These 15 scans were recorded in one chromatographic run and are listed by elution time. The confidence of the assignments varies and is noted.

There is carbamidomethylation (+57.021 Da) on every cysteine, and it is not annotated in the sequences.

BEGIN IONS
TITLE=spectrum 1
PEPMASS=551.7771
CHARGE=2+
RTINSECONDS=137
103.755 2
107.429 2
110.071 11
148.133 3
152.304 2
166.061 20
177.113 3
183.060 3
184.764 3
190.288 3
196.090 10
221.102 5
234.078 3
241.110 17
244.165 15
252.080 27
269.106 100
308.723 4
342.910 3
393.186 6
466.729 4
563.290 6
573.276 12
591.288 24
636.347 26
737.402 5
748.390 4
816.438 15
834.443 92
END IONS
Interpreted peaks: 110.071 [Imm-H], 241.110 [a2], 244.165 [y2], 269.106 [b2], 393.186 [internal PASH], 591.288 [internal PTPASH], 636.347 [y6], 737.402 [y7], 816.438 [y8-H2O], 834.443 [y8]
Matches:
  MHPTPASHPK [good, 90%]
Precursor mass error: +0.6 ppm | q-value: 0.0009

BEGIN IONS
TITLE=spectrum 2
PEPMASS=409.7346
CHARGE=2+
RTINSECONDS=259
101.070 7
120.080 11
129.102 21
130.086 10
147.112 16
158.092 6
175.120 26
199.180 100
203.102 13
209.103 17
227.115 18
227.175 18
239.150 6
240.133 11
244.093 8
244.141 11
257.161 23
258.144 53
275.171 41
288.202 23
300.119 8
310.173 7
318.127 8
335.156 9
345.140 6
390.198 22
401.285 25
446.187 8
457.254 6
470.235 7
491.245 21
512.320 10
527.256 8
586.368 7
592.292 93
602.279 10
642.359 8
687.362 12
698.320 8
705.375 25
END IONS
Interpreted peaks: 101.070 [Imm-Q], 129.102 [y1-H2O], 130.086 [y1-NH3], 147.112 [y1], 199.180 [a2], 203.102 [internal TT], 227.175 [b2], 244.093 [internal DQ], 257.161 [y2-H2O], 258.144 [y2-NH3], 275.171 [y2], 300.119 [internal TTD-H2O], 318.127 [internal TTD], 345.140 [internal TDQ], 390.198 [y3], 446.187 [internal TTDQ], 491.245 [y4], 592.292 [y5], 687.362 [y6-H2O], 705.375 [y6]
Matches:
  LLTTDQK [firm, 99%]
Precursor mass error: +0.1 ppm | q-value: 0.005
Probably mixed in: SRPEGNGQLLR [z=3] - 175.120 [y1], 244.141 [b2], 288.202 [y2], 401.285 [y3], 470.235 [b4], 527.256 [b5], 586.368 [y5], 698.320 [b7]

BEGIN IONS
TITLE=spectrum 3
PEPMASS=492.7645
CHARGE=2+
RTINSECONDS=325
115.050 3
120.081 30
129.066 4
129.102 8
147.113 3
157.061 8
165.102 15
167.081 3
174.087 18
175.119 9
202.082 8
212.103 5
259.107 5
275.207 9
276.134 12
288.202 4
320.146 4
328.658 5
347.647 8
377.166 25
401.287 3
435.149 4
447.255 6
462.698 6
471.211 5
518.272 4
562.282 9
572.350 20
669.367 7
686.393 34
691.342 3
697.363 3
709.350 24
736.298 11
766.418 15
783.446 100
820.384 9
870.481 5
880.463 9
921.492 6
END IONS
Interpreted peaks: 174.087 [a2], 175.119 [y1], 202.082 [b2], 212.103 [internal PN], 288.202 [y2], 401.287 [y3], 572.350 [y5], 669.367 [y6-NH3], 686.393 [y6], 766.418 [y7-NH3], 783.446 [y7], 870.481 [y8]
Matches:
  NSPNGNLIR [firm, 99%]
Precursor mass error: -0.4 ppm | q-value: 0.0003

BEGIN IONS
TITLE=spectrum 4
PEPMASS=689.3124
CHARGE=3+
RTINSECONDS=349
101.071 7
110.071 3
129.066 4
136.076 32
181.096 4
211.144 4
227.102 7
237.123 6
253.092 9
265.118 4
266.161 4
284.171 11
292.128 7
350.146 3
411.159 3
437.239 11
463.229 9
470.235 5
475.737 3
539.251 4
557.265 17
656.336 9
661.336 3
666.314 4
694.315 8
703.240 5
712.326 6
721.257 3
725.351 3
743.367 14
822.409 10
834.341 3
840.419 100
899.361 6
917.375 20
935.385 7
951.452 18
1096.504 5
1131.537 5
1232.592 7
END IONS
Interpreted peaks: 101.071 [a2], 110.071 [Imm-H], 129.066 [b2], 136.076 [Imm-Y], 237.123 [internal TY-CO], 265.118 [internal TY], 266.161 [y2-H2O], 284.171 [y2], 292.128 [internal YQ], 411.159 [internal SGEH], 470.235 [y4], 475.737 [y9-H2O++], 539.251 [y5-H2O], 557.265 [y5], 656.336 [y6], 703.240 [b8-H2O], 721.257 [b8], 725.351 [y7-H2O], 743.367 [y7], 822.409 [y8-H2O], 834.341 [b9], 840.419 [y8], 917.375 [b10-H2O], 935.385 [b10], 951.452 [y9-NH3], 1131.537 [y10], 1232.592 [y11]
Matches:
  AGSSGNSCITYQPSVSGEHK [firm, 99%]
Precursor mass error: -0.8 ppm | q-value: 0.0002

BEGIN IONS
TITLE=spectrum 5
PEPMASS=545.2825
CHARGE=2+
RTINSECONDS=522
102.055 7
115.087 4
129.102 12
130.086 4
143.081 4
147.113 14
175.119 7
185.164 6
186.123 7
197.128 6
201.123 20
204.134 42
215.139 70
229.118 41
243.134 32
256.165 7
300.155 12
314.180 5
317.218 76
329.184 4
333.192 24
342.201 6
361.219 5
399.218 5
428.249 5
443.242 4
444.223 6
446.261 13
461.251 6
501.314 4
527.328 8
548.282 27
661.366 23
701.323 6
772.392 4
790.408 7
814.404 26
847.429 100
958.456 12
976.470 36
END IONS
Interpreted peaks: 102.055 [Imm-E], 129.102 [y1-H2O], 130.086 [y1-NH3], 147.113 [y1], 201.123 [internal LS], 215.139 [a2], 243.134 [b2], 300.155 [b3], 329.184 [internal LSQ], 333.192 [y2], 443.242 [y3-H2O], 444.223 [y3-NH3], 461.251 [y3], 548.282 [y4], 661.366 [y5], 772.392 [y6-H2O], 790.408 [y6], 847.429 [y7], 958.456 [y8-H2O], 976.470 [y8]
Matches:
  LEGELSQWK [firm, 99%]
Precursor mass error: +0.2 ppm | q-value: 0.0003

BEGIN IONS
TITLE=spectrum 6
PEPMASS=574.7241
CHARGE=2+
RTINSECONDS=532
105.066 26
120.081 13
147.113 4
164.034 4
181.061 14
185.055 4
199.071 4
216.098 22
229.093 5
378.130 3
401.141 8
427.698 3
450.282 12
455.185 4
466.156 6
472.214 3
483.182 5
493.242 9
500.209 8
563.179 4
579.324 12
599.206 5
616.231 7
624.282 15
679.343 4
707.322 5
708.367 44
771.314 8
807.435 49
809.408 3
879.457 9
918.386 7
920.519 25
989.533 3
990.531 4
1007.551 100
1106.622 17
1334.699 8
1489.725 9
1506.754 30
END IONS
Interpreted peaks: 120.081 [Imm-F], 147.113 [y1], 378.130 [b3], 493.242 [y5], 624.282 [y6], 707.322 [y7-CH4SO], 771.314 [y7], 918.386 [y8]
Matches:
  DDFM(ox)MGASMK [good, 90%]
Precursor mass error: -1.0 ppm | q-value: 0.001

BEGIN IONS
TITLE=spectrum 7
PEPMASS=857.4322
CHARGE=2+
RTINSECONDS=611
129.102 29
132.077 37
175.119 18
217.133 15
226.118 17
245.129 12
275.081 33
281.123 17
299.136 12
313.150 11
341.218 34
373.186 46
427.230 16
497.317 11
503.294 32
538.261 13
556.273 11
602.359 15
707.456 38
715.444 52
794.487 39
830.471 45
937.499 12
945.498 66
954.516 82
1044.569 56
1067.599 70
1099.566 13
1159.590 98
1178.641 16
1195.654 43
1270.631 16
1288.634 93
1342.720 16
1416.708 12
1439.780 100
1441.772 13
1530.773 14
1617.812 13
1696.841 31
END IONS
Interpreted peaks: 129.102 [y1-H2O], 275.081 [b2], 341.218 [y3], 373.186 [internal PFQ], 497.317 [y4], 707.456 [y6], 794.487 [y7], 937.499 [y8-NH3], 954.516 [y8], 1067.599 [y9], 1178.641 [y10-NH3], 1195.654 [y10], 1342.720 [y11], 1439.780 [y12]
Matches:
  NCPFQLCSPIRPPK [firm, 99%]
Precursor mass error: +0.5 ppm | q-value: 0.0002

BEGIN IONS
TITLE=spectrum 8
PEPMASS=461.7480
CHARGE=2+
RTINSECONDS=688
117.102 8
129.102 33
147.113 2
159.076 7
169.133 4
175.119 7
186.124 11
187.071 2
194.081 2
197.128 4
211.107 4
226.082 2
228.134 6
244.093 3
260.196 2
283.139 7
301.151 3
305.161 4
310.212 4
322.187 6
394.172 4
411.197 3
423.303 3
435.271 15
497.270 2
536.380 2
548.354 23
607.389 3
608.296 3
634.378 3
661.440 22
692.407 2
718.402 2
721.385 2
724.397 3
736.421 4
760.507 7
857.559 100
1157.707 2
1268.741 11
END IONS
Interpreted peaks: 129.102 [y1-H2O], 147.113 [y1], 159.076 [a2], 187.071 [b2], 260.196 [y2], 607.389 [y5], 718.402 [y6-H2O], 736.421 [y6]
Matches:
  DAESFLLK [good, 90%]
Precursor mass error: +0.8 ppm | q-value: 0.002

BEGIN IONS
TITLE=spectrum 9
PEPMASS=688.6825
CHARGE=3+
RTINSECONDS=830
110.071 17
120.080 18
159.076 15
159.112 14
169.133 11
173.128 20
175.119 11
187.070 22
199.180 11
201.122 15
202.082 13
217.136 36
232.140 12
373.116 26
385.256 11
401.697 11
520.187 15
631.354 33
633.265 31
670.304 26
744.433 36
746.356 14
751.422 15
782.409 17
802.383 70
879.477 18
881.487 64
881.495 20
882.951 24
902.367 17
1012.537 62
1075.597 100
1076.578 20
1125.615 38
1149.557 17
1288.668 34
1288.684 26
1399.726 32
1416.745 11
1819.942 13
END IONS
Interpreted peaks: 110.071 [Imm-H], 120.080 [Imm-F], 159.076 [a2], 175.119 [y1], 187.070 [b2], 232.140 [y2], 631.354 [y6], 744.433 [y7], 782.409 [y13++], 881.495 [y8], 882.951 [y15++], 1012.537 [y9], 1125.615 [y10], 1288.684 [y11], 1399.726 [y12-NH3], 1416.745 [y12]
Matches:
  GEISNFQYLMHLNTLAGR [firm, 99%]
Precursor mass error: -0.1 ppm | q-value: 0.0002

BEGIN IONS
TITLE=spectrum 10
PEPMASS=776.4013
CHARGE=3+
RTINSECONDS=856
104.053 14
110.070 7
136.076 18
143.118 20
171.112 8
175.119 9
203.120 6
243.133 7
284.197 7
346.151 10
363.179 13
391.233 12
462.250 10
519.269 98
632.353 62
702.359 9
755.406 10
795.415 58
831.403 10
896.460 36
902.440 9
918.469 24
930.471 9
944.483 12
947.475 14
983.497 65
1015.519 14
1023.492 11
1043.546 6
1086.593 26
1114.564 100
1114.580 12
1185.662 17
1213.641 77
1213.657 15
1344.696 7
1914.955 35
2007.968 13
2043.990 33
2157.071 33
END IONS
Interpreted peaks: 104.053 [Imm-M], 136.076 [Imm-Y], 143.118 [a2], 171.112 [b2], 175.119 [y1], 243.133 [internal IE], 284.197 [b3], 346.151 [y3-NH3], 363.179 [y3], 462.250 [y4], 519.269 [y5], 632.353 [y6], 755.406 [b7], 795.415 [y7], 896.460 [y8], 918.469 [b8], 983.497 [y9], 1015.519 [b9], 1086.593 [a10], 1114.580 [b10], 1185.662 [a11], 1213.657 [b11], 1344.696 [b12], 1914.955 [y17], 2043.990 [y18], 2157.071 [y19]
Matches:
  GIIEGERYPVVMSTYLGVMGR [firm, 99%]
Precursor mass error: +0.3 ppm | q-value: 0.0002

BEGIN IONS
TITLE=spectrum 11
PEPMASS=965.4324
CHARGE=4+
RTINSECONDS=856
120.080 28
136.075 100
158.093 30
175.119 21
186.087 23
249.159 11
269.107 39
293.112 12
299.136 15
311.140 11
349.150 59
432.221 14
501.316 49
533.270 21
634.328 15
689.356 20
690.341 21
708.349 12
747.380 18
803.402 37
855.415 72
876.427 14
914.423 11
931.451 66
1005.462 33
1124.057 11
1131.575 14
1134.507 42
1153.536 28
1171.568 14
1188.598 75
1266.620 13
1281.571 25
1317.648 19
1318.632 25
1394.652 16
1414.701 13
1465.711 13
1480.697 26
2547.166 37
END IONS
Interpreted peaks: 120.080 [Imm-F], 136.075 [Imm-Y], 158.093 [a2], 186.087 [b2], 293.112 [internal YE], 311.140 [internal YF], 349.150 [b3], 501.316 [y4], 747.380 [y6], 876.427 [y7], 1005.462 [y8], 1134.507 [y9], 1281.571 [y10], 1394.652 [y11], 1465.711 [y12], 2547.166 [y21]
Matches:
  NAYLNNSNYEEGDEYFDKNLALFEEEMDTRPK [good, 90%]
Precursor mass error: +0.1 ppm | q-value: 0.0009

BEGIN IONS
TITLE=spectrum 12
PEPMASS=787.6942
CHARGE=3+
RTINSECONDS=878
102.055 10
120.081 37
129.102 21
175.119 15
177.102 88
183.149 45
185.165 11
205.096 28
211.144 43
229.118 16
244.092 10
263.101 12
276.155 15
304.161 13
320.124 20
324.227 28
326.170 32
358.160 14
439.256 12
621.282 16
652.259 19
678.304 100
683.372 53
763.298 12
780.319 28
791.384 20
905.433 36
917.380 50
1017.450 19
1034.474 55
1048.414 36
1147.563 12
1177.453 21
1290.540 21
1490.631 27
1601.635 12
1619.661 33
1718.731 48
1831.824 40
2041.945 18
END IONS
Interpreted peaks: 102.055 [Imm-E], 120.081 [Imm-F], 129.102 [y1-H2O], 177.102 [a2], 183.149 [internal PL-CO], 205.096 [b2], 211.144 [internal PL], 229.118 [internal VE], 263.101 [internal FD], 276.155 [y2], 320.124 [b3], 324.227 [internal PLL], 326.170 [internal DPL], 358.160 [internal VEE], 439.256 [internal DPLL], 652.259 [y5], 763.298 [y6-NH3], 780.319 [y6], 791.384 [b14++], 917.380 [y7], 1048.414 [y8], 1177.453 [y9], 1290.540 [y10], 1490.631 [y12], 1601.635 [y13-H2O], 1619.661 [y13], 1718.731 [y14], 1831.824 [y15], 2041.945 [y17]
Matches:
  GFDPLLVEEALEMHQCSEEK [firm, 99%]
Precursor mass error: -2.4 ppm | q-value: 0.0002

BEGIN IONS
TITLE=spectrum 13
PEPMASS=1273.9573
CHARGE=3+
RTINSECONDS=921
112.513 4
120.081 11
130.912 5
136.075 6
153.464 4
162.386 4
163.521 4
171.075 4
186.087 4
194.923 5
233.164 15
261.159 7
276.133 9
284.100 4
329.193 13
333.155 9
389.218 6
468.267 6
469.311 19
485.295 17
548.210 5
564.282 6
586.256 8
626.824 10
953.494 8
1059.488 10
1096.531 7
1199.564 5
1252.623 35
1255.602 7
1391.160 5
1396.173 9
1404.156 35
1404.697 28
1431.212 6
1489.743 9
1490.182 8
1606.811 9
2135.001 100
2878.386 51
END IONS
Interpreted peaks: 120.081 [Imm-F], 136.075 [Imm-Y], 186.087 [internal QG], 233.164 [a2], 261.159 [b2], 276.133 [internal FQ], 329.193 [y3], 333.155 [internal FQG], 389.218 [b3], 468.267 [y4-NH3], 485.295 [y4], 626.824 [y13++], 953.494 [y10], 1059.488 [y21-NH3++], 1252.623 [y13], 1255.602 [y24++], 2135.001 [y21], 2878.386 [y28]
Matches:
  IFQGYSFVAPSILFDHNNAVMTDGLEAPGAGDRPGR [good, 90%]
Precursor mass error: +0.7 ppm | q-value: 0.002

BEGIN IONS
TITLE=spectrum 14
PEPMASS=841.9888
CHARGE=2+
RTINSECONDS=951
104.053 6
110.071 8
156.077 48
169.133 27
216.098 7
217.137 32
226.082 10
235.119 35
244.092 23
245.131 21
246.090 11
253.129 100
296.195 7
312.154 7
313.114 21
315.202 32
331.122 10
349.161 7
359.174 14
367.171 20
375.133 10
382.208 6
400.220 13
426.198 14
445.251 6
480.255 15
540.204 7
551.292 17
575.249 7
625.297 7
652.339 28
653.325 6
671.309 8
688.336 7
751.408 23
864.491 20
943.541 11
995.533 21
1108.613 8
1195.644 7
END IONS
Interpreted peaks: 315.202 [y3], 382.208 [b5-H2O], 400.220 [b5], 943.541 [y9]
Matches:
  AGLSAINISLDTLVPAK [tentative, 60%]

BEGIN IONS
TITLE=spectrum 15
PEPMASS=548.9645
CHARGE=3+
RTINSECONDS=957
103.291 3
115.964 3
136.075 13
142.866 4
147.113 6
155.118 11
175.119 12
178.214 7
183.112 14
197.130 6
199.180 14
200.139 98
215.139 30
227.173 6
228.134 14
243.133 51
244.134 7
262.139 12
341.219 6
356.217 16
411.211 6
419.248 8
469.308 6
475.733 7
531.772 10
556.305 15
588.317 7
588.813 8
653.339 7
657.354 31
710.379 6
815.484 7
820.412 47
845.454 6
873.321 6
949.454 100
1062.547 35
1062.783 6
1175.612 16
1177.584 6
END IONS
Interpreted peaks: 136.075 [Imm-Y], 175.119 [y1], 199.180 [internal LL-CO], 200.139 [a2], 215.139 [internal LE-CO], 227.173 [internal LL], 228.134 [b2], 243.133 [internal LE], 341.219 [b3], 356.217 [internal LLE], 419.248 [y3], 531.772 [y8++], 556.305 [y4], 588.317 [y9++], 657.354 [y5], 820.412 [y6], 949.454 [y7], 1062.547 [y8], 1175.612 [y9]
Matches:
  NLLELIEYTHMLR [firm, 99%]
Precursor mass error: +0.7 ppm | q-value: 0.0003

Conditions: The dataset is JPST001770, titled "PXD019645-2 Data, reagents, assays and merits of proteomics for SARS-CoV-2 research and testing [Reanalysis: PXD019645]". The proteins were cleaved with trypsin. The data come from Orbitrap Fusion Lumos.